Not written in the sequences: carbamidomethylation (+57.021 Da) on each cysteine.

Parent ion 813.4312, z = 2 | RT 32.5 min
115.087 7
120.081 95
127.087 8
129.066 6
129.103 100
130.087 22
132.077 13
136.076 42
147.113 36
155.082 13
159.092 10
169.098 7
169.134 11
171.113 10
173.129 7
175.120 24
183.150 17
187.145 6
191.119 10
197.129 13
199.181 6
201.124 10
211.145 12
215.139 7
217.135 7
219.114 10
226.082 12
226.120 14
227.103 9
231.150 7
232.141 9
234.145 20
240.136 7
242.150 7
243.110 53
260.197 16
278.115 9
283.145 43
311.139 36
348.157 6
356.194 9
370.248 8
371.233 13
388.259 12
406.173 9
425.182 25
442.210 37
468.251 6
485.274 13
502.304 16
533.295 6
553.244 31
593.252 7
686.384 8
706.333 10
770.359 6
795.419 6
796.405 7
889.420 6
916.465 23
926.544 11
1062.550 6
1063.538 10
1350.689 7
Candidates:
1. KFSLSFPLLSDEDK - 90%
Mods: none | Chemical formula: C75H116N16O24 | Monoisotopic mass: 1624.8348 Da | Mass error: +8.0 ppm | Intensity explained: 30% | Backbone bonds with an ion: 6 of 13 | Organism: Nitrospira moscoviensis | Order taken from the database: K1-F2, S3-S5, P7-L8, S10-D13
Ions assigned:
115.087 7 ?
120.081 95 F immonium
127.087 8 ?
129.066 6 ?
129.103 100 y(1)-H2O
130.087 22 y(1)-NH3
132.077 13 ?
136.076 42 ?
147.113 36 y(1)
155.082 13 ?
159.092 10 ?
169.098 7 ?
169.134 11 ?
171.113 10 ?
173.129 7 ?
175.120 24 ?
183.150 17 ?
187.145 6 ?
191.119 10 ?
197.129 13 ?
199.181 6 ?
201.124 10 ?
211.145 12 ?
215.139 7 ?
217.135 7 ?
219.114 10 ?
226.082 12 ?
226.120 14 ?
227.103 9 ?
231.150 7 ?
232.141 9 ?
234.145 20 ?
240.136 7 ?
242.150 7 ?
243.110 53 ?
260.197 16 ?
278.115 9 ?
283.145 43 ?
311.139 36 ?
348.157 6 ?
356.194 9 ?
370.248 8 ?
371.233 13 ?
388.259 12 ?
406.173 9 ?
425.182 25 ?
442.210 37 ?
468.251 6 ?
485.274 13 ?
502.304 16 ?
533.295 6 ?
553.244 31 ?
593.252 7 y(5)
686.384 8 ?
706.333 10 y(6)
770.359 6 ?
795.419 6 ?
796.405 7 ?
889.420 6 ?
916.465 23 y(8)
926.544 11 ?
1062.550 6 ?
1063.538 10 y(9)
1350.689 7 y(12)

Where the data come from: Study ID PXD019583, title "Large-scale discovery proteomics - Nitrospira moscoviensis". Biological source: Nitrospira moscoviensis. The sample: strain: M-1; genome: NZ_CP011801.1; material: cells; medium: NOB mineral salts medium with nitrite; setting: membrane bioreactor, steady state; extract: membrane protein fraction (DDM solubilised). Proteolysis: trypsin. Run on Q Exactive.